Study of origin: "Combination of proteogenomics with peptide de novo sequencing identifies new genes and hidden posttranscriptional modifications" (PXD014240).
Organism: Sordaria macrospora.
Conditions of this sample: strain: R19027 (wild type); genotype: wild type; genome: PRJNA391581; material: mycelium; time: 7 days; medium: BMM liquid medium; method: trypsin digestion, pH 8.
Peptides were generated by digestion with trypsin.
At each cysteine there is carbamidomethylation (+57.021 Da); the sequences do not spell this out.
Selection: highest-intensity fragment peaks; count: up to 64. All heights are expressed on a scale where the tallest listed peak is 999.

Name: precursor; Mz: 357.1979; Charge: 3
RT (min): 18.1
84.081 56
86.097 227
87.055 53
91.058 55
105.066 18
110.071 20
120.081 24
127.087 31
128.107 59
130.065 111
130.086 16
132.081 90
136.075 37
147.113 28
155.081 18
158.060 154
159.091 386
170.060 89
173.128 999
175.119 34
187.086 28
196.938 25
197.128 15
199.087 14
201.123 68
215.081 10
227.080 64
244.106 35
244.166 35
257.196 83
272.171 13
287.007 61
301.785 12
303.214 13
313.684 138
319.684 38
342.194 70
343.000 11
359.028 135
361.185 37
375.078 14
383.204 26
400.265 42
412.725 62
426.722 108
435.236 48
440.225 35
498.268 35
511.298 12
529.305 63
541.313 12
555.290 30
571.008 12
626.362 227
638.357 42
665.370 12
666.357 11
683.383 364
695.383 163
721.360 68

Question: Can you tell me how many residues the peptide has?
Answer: 9 residues.

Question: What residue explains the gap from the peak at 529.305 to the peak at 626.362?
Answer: Difference 97.057, in line with proline (P) (residue mass 97.053).

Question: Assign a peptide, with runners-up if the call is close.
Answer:
#1 SIWGPERPK | 99%

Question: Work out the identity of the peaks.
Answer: [(173.128, "a2"), (159.091, "immonium W"), (683.383, "y6"), (86.097, "immonium L/I"), (626.362, "y5"), (313.684, "y5++"), (426.722, "y7-NH3++"), (342.194, "y6++"), (201.123, "b2"), (529.305, "y4"), (84.081, "immonium K-NH3"), (435.236, "y7++"), (400.265, "y3"), (244.106, "WG internal"), (440.225, "GPER internal"), (244.166, "y2"), (127.087, "GP-CO internal"), (147.113, "y1"), (383.204, "PER internal"), (155.081, "GP internal"), (130.086, "y1-NH3"), (511.298, "y4-H2O"), (665.370, "y6-H2O"), (666.357, "y6-NH3")]

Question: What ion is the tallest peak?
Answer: The peak at m/z 173.128 is assigned to a2, which represents the first 2 residues (SI), charge 1+, minus CO.